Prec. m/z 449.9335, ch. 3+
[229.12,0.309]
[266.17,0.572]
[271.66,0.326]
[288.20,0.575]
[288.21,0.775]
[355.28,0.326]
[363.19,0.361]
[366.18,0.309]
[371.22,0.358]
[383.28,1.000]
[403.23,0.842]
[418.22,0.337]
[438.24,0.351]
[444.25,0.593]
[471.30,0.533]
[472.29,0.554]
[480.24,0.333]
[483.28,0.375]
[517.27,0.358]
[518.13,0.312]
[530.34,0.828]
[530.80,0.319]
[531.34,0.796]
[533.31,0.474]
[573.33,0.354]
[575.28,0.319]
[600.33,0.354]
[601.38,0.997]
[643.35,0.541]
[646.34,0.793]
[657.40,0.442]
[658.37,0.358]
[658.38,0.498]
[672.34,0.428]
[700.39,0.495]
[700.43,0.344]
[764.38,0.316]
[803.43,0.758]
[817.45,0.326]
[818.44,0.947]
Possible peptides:
  RIIFATDKDLR: very high, 99%
Modifications: none; Formula: C60H102N18O17; Calculated monoisotopic mass: 1346.7670 Da; Precursor mass error: +8.6 ppm; Explained intensity: 42%; Residues whose order the peaks leave open: R1-I3, L10-R11
Peaks accounted for:
[229.12,0.309] internal DL
[266.17,0.572] y4++
[271.66,0.326] none
[288.20,0.575] y2
[288.21,0.775] none
[355.28,0.326] a3
[363.19,0.361] none
[366.18,0.309] none
[371.22,0.358] none
[383.28,1.000] b3
[403.23,0.842] y3
[418.22,0.337] none
[438.24,0.351] none
[444.25,0.593] precursor-NH3+++
[471.30,0.533] none
[472.29,0.554] none
[480.24,0.333] none
[483.28,0.375] none
[517.27,0.358] none
[518.13,0.312] none
[530.34,0.828] b4
[530.80,0.319] b9++
[531.34,0.796] none
[533.31,0.474] none
[573.33,0.354] none
[575.28,0.319] none
[600.33,0.354] none
[601.38,0.997] b5
[643.35,0.541] none
[646.34,0.793] y5
[657.40,0.442] none
[658.37,0.358] none
[658.38,0.498] none
[672.34,0.428] none
[700.39,0.495] none
[700.43,0.344] none
[764.38,0.316] none
[803.43,0.758] none
[817.45,0.326] b7
[818.44,0.947] y7

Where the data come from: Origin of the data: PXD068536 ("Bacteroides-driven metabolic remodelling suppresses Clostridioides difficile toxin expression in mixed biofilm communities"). The sample derives from Phocaeicola dorei CL02T00C15. Experimental condition: strain: CL02T00C15; medium: SAB+ broth. Protease: trypsin. For these measurements the instrument was timsTOF Pro.